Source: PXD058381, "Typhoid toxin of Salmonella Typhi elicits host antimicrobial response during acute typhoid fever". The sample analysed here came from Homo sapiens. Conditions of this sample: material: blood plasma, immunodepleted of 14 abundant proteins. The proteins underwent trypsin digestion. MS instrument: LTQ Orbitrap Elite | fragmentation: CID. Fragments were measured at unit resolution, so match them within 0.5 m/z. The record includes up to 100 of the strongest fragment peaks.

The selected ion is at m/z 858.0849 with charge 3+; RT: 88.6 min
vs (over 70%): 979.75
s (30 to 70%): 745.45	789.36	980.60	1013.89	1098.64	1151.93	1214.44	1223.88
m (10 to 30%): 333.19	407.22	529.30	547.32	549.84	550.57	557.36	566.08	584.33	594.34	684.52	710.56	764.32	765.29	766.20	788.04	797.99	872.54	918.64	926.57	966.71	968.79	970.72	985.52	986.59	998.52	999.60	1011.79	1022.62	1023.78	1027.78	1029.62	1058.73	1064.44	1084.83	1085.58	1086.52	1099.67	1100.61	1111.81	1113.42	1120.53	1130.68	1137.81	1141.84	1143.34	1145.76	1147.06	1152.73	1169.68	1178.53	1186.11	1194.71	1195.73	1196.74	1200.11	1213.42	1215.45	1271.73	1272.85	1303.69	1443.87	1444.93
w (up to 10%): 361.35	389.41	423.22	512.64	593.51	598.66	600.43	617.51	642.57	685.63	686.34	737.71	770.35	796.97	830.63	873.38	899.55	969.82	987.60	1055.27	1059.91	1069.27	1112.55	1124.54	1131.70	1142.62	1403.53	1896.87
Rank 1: (fo)-GMTRPLSTLISSSQSC(cam)QYTLDAK - good, 85%
Chemical formula: C107H178N30O39S2
Monoisotopic mass: 2571.2309 Da
Mass error: +0.8 ppm
Matched intensity: 23%
Bond coverage: 10 of 22
From protein: Apolipoprotein B-100 (APOB, P04114)
Location: 230-252
Observed mass: 2571.233 Da
Fragment ions: 333.19 (y3), 547.32 (y5), 710.56 (y6), 998.52 (y8), 684.52 (b6), 872.54 (b8), 985.52 (b9), 1098.64 (b10), 549.84 (b10^2), 593.51 (b11^2), 788.04 (b15^2), 1013.89 (b18^2), 1064.44 (b19^2), 1120.53 (b20^2), 529.30 (y5-H2O), 1055.27 (b19-H2O^2), 1111.81 (b20-H2O^2), 1178.53 (y21^2 or b21^2), 1213.42 (y10 or b22^2), 986.59 (b9 iso1), 999.60 (y8 iso1)